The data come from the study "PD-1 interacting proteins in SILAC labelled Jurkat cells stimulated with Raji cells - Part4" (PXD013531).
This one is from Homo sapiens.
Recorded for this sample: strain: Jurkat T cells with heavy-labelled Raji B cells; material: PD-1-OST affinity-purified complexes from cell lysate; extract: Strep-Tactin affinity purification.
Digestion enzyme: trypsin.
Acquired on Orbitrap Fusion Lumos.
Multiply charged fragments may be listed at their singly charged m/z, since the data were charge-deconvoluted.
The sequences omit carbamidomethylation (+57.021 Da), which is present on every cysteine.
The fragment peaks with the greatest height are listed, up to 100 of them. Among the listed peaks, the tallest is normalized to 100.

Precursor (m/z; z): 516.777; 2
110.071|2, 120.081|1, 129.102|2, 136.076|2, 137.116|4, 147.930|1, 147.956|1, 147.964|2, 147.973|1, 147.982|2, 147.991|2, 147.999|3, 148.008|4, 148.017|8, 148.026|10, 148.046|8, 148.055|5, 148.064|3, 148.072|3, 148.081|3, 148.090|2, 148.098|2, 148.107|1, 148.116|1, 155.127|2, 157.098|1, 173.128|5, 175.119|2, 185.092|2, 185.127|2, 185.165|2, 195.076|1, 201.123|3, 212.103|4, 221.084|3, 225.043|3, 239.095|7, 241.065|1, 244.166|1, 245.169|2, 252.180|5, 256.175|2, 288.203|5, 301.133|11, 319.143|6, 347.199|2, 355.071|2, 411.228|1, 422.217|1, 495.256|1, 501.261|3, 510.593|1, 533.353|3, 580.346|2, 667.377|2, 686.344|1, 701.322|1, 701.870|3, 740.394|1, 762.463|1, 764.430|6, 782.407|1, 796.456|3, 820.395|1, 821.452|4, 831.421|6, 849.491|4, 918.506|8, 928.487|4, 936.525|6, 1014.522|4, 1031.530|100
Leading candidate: NPGPSGPQLR[+10.0083]
Confidence: very likely, 85%
Modifications: a heavy SILAC label on R10 | Elemental formula: C37[13C]6H71N11[15N]4O14 | Monoisotopic mass: 1031.5388 Da | Share of listed intensity explained: 9% | Residues whose order the peaks leave open: G6-L9
Fragment matches: 185.127 = y1+; 580.346 = y5+; 667.377 = y6+; 764.430 = y7+; 821.452 = y8+; 411.228 = y8++; 918.506 = y9+; 212.103 = b2+; 195.076 = b2-NH3+